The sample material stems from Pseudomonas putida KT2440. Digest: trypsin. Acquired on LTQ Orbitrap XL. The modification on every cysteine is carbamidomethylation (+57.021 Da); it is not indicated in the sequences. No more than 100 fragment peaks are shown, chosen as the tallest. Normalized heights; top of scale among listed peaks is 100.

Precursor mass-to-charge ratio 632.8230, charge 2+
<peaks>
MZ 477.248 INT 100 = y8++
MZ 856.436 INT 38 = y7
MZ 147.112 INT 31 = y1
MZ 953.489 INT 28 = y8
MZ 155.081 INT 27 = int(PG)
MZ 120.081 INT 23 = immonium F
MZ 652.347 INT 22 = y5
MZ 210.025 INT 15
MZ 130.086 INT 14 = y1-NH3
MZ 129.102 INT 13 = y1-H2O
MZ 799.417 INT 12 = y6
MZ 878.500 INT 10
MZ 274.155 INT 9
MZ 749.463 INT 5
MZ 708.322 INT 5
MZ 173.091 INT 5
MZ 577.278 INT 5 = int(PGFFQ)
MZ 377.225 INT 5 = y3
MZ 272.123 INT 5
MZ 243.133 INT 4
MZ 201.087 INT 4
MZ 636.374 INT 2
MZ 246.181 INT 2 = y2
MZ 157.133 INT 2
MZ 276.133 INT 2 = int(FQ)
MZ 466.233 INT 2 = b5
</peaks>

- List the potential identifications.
    (-17.03)-QSLPGFFQMVK (very high, 99%)

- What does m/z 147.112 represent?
  m/z 147.112 = y1; the last residue (K), charge 1+.

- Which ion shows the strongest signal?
  The peak at m/z 477.248 is assigned to y8++, which represents the last 8 residues (PGFFQMVK), charge 2+.

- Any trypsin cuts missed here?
  There are none.